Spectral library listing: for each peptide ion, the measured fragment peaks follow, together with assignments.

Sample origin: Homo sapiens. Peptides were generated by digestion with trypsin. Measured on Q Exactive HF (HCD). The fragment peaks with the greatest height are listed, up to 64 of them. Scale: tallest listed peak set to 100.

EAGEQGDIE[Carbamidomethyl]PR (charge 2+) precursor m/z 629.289
743.368 / 100 <y(6)> | 187.071 / 92 <int(GE)> | 272.172 / 83 <y(2)> | 571.319 / 57 <y(4)> | 871.427 / 53 <y(7)> | 458.236 / 45 <y(3)> | 183.076 / 35 <b(2)-H2O> | 217.399 / 33 |
173.092 / 27 <a(2)> | 102.055 / 27 <a(1)> | 1057.494 / 24 <y(9)> | 159.076 / 23 <int(GE-CO)> | 854.402 / 22 <y(7)-NH3> | 258.109 / 21 <b(3)> | 129.102 / 19 | 686.348 / 19 <y(5)> |
712.375 / 19 | 427.215 / 18 <y(7)-H2O 2+> | 620.832 / 15 | 155.082 / 15 | 315.129 / 15 <int(GEQ)> | 112.051 / 14 | 459.769 / 14 | 212.103 / 14 |
201.087 / 14 <b(2)> | 369.142 / 14 <b(4)-H2O> | 261.155 / 13 | 175.119 / 13 <y(1)> | 101.072 / 13 <Q immonium> | 572.330 / 12 | 297.116 / 12 | 158.093 / 11 <y(1)-NH3> |
110.072 / 11 | 136.062 / 11 | 147.113 / 11 | 289.114 / 10 | 240.098 / 10 <b(3)-H2O> | 432.136 / 10 | 606.291 / 10 | 170.045 / 10 |
940.477 / 9 | 255.144 / 9 <y(2)-NH3> | 152.057 / 9 | 341.146 / 9 | 825.458 / 9 | 186.088 / 9 <int(QG)> | 414.125 / 9 | 488.282 / 9 |
202.082 / 9 | 387.114 / 8 | 402.746 / 8 | 301.115 / 8 <int(QGD)> | 244.093 / 8 | 625.343 / 8 | 497.201 / 8 <b(5)-H2O> | 226.082 / 8 |
386.166 / 7 <int(AGEQ)> | 427.711 / 7 | 520.249 / 7 <y(9)-H2O 2+> | 369.101 / 7 | 542.806 / 7 | 302.162 / 7 | 271.104 / 7 | 452.142 / 6
How sure: highly likely, 90%